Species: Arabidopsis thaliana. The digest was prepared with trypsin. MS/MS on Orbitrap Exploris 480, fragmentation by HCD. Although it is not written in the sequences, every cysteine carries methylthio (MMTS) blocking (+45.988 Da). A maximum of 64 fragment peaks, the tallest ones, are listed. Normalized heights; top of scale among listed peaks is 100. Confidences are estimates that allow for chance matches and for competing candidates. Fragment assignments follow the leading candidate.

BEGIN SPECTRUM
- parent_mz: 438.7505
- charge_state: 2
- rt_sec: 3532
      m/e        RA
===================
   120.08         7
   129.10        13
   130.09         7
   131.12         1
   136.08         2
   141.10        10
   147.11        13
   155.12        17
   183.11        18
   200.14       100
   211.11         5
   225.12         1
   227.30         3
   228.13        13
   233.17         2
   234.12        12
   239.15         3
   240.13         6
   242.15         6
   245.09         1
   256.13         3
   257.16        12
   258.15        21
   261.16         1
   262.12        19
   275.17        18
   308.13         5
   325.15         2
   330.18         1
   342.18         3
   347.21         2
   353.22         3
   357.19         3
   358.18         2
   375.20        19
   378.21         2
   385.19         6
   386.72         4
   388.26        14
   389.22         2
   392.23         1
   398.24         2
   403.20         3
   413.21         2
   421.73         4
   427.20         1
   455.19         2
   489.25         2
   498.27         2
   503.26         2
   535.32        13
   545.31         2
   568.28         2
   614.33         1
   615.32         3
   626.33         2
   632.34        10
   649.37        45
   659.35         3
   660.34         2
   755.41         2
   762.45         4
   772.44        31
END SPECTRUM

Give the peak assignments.
y1 = 147.11, y2 = 275.17, y3 = 388.26, y4 = 535.32, y5 = 649.37, y6 = 762.45, b2 = 228.13, b3 = 342.18, b4 = 489.25, y1-18 = 129.10, y1-17 = 130.09, y2-18 = 257.16, y2-17 = 258.15, y5-17 = 632.34, b2-17 = 211.11, b3-17 = 325.15, a2 = 200.14, internal-FL-28 = 233.17, internal-NF-28 = 234.12, internal-LQ = 242.15, internal-FL = 261.16, internal-NF = 262.12, internal-INF = 375.20, internal-FLQ = 389.22, internal-NFLQ = 503.26, F immonium = 120.08

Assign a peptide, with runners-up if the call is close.
NINFLQK
Probability: 99%

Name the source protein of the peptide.
Methylcrotonoyl-CoA carboxylase subunit alpha, mitochondrial (MCCA, Q42523), residues 456 to 462; the same sequence is also encoded elsewhere (other genes: 2).

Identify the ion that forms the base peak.
The ion at m/z 200.14 is a2, corresponding to the first 2 residues (NI), charge 1+, minus CO.